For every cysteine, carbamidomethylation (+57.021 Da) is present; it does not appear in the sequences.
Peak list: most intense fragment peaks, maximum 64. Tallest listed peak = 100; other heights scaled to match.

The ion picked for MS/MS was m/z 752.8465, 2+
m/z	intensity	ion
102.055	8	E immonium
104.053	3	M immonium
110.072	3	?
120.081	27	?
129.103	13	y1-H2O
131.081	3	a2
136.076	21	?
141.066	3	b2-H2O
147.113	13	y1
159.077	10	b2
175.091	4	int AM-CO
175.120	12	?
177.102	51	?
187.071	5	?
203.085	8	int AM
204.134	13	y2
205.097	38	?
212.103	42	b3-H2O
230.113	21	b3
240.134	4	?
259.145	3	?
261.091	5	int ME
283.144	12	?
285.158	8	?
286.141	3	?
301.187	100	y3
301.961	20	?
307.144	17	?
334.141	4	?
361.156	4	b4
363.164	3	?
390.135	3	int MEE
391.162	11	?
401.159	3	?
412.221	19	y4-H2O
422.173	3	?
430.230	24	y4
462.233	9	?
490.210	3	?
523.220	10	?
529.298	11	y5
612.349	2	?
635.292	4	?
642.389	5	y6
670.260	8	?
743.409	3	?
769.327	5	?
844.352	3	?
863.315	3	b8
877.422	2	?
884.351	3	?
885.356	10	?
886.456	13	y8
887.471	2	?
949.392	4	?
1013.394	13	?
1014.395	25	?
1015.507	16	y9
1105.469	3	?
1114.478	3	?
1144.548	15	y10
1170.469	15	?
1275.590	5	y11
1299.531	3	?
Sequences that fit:
  ASAMEEDEIVEPGK (confidence 99%)
Modifications: none
Elemental formula: C62H101N15O26S
Mass error: +1.4 ppm
Bond coverage: 11 of 13
Observed mass: 1503.678 Da
Likely co-fragmented peptide: GFEGVEDVM[Oxidation]TDCK/2 at m/z 751.81, with b2 205.10, y2 307.14, b3 334.14, b4 391.16, y3 422.17, y4 523.22, y5 670.26, y6 769.33, y7 884.35, y8 1013.39

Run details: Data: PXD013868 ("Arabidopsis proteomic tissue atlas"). The origin of the sample is Arabidopsis thaliana. Experimental condition: strain: Columbia-0; genotype: wild type. Proteolysis: trypsin. Acquisition: HCD on Q Exactive HF.